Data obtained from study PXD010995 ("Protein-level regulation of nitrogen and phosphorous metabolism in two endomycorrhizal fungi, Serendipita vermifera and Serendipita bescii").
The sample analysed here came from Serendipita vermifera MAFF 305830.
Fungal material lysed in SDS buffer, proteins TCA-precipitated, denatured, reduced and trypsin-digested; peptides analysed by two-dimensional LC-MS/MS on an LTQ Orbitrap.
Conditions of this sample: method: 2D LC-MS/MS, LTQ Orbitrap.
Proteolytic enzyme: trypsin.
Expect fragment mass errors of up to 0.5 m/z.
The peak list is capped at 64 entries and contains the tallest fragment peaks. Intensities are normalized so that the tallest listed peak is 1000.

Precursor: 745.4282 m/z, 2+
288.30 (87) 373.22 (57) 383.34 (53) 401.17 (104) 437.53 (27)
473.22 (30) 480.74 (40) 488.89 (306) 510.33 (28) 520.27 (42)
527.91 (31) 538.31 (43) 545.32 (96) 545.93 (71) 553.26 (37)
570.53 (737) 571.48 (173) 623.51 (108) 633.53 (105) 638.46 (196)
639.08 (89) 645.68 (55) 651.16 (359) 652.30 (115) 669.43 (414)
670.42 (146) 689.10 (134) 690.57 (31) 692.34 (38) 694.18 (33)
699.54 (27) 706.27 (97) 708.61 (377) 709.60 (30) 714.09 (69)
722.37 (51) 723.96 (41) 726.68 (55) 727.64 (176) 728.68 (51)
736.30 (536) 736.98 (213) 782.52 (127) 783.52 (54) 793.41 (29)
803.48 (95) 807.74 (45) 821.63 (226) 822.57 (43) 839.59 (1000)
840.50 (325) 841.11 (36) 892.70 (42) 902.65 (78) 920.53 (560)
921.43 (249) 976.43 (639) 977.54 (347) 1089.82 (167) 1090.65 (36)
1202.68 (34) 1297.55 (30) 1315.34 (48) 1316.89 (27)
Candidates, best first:
* ITGEIHGLVPNALR 99%
Mods: none
Calculated monoisotopic mass: 1488.8413 Da
Precursor mass error: +0.4 ppm
Organism: Serendipita vermifera
Observed mass: 1488.842 Da
Residues the ladder does not order: G3-E4, N11-A12, L13-R14
Peaks accounted for: 288.30: y(2), 473.22: y(4), 570.53: y(5), 669.43: y(6), 782.52: y(7), 839.59: y(8), 976.43: y(9), 488.89: y(9) 2+, 1089.82: y(10), 545.32: y(10) 2+, 638.46: y(12) 2+, 689.10: y(13) 2+, 401.17: b(4), 651.16: b(6), 708.61: b(7), 821.63: b(8), 920.53: b(9), 1202.68: b(12), 553.26: y(5)-NH3, 383.34: b(4)-H2O, 633.53: b(6)-H2O, 690.57: b(7)-H2O, 803.48: b(8)-H2O, 902.65: b(9)-H2O, 373.22: a(4), 623.51: a(6), 793.41: a(8), 736.30: parent-H2O 2+, 571.48: y(5) iso1, 652.30: b(6) iso1, 670.42: y(6) iso1, 709.60: b(7) iso1, 783.52: y(7) iso1, 840.50: y(8) iso1, 921.43: b(9) iso1, 977.54: y(9) iso1, 1090.65: y(10) iso1